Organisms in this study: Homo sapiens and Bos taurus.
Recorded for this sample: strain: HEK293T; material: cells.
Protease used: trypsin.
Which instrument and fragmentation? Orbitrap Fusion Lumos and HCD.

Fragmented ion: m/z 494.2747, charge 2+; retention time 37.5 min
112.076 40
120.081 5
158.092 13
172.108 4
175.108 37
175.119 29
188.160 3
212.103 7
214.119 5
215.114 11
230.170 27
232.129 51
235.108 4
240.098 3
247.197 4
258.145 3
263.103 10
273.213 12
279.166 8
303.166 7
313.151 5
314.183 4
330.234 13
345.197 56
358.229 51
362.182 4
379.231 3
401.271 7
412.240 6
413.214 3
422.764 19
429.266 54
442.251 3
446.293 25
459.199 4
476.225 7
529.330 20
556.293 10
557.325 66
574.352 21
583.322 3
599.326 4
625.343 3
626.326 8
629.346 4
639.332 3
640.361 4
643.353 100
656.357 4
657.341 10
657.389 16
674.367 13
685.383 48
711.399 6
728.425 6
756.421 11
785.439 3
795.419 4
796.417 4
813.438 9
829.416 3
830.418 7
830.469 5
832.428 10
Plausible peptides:
* [TMT6plex]-DSPNIGR: firm, 98%
Theoretical neutral mass: 986.5348 Da
Mass error: +0.0 ppm
Cleavages seen: 2 of 6
Protein: Large ribosomal subunit protein uL30m (A0A3Q1LWC9)
Protein positions: 167-173
Measured neutral mass: 986.535 Da
Stretches of unproven order: S2-G6
What each peak is: {"y1": 175.119, "y6": 643.353, "b1": 345.197, "b6": 813.438, "y1-NH3": 158.092, "y2-NH3": 215.114, "y6-H2O": 625.343, "y6-NH3": 626.326, "b6-H2O": 795.419, "a6": 785.439, "cleaved tag": 230.170}